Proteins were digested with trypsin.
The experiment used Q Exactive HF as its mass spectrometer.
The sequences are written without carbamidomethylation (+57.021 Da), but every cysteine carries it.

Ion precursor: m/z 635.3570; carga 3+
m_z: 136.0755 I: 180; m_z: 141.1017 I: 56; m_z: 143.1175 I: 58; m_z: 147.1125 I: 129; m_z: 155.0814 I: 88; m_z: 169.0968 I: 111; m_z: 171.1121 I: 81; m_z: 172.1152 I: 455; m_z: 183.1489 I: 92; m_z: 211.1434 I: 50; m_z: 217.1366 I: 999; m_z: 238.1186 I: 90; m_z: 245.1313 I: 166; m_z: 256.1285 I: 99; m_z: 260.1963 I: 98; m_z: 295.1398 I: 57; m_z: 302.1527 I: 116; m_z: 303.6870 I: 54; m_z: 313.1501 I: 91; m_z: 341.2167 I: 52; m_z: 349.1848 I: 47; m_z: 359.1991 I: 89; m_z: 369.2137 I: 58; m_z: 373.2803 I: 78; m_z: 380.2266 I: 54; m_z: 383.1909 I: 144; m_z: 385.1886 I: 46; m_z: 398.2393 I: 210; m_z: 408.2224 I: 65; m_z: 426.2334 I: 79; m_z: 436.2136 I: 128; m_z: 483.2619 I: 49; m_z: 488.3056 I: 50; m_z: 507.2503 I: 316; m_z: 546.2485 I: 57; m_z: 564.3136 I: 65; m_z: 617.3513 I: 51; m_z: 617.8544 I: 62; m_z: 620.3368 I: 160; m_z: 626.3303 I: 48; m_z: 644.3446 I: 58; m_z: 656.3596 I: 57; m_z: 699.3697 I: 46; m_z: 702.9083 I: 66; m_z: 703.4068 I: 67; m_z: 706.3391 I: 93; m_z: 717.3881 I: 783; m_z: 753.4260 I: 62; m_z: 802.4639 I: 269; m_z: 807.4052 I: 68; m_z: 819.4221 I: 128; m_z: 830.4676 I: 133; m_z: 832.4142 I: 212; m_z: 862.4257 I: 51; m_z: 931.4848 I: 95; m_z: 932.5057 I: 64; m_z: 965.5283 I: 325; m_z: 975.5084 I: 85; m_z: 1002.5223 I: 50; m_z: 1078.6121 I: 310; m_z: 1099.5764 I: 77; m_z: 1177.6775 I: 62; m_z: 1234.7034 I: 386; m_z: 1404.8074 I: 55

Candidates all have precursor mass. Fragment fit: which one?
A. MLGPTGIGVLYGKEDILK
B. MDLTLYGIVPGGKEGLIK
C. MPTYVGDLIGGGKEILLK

A, namely MLGPTGIGVLYGKEDILK.

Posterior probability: 99%
Identified fragments: imm(Y) (136.0755), internal LG-CO (143.1175), y1 (147.1125), internal GP (155.0814), internal LG (171.1121), a2 (217.1366), internal GPT-H2O (238.1186), b2 (245.1313), internal GPT (256.1285), y2 (260.1963), b3 (302.1527), internal GPTG (313.1501), internal LGPT (369.2137), y3 (373.2803), internal PTGIG (426.2334), y4 (488.3056), y5 (617.3513), y11^2 (617.8544), y13^2 (702.9083), y13^2 iso1 (703.4068), y14^2 (753.4260), y7 (802.4639), y16^2 (830.4676), y8 (965.5283), y9 (1078.6121), y10 (1177.6775), y11 (1234.7034), y13 (1404.8074)
Further peaks fit a co-eluting peptide: LTQMGIYPAVDPLASSSR, charge 3, m/z 636.00; its peaks: y3 (349.1848), y4 (436.2136), y5 (507.2503), y6 (620.3368), b6 (644.3446), y7 (717.3881), b7 (807.4052), y8 (832.4142), y9 (931.4848), y10 (1002.5223), y11 (1099.5764)